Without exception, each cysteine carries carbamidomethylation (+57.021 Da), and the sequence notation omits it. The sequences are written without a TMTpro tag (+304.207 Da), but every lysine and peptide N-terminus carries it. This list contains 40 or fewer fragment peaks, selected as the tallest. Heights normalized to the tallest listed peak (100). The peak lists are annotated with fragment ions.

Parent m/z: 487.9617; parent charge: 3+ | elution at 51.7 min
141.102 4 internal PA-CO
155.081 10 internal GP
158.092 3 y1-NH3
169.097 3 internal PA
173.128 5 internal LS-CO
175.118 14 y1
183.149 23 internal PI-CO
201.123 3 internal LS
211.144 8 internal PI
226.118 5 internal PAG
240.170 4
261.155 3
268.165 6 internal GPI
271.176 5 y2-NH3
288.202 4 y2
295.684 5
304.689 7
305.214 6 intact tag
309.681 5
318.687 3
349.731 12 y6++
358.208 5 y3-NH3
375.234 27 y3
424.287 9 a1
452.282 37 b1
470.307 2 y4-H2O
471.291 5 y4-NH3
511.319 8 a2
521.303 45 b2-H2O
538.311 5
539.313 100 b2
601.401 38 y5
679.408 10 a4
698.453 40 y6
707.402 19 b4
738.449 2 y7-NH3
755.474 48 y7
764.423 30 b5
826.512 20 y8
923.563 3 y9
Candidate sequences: {"FSPAGPILSIR": 0.99}
Modified residues: only the fixed ones | Molecular formula: C62[13C]7H113N15[15N]2O17 | Precursor mass error: -3.0 ppm | Backbone bonds with an ion: 9 of 10 | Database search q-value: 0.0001 | Observed mass: 1460.863 Da | Residues whose order the peaks leave open: none

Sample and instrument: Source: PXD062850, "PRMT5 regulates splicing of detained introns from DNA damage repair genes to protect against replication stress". The sample was obtained from Homo sapiens. Urea lysis, reduction and alkylation, chloroform-methanol precipitation, LysC/trypsin digestion, TMT labelling, basic pH reversed-phase fractionation (96 concatenated to 24, 12 analysed), LC-MS/MS on Orbitrap Eclipse. Sample details: material: Merkel cell carcinoma cells. The enzyme used for digestion was trypsin. Mass spectrometer: Orbitrap Eclipse. Fragmentation method: HCD.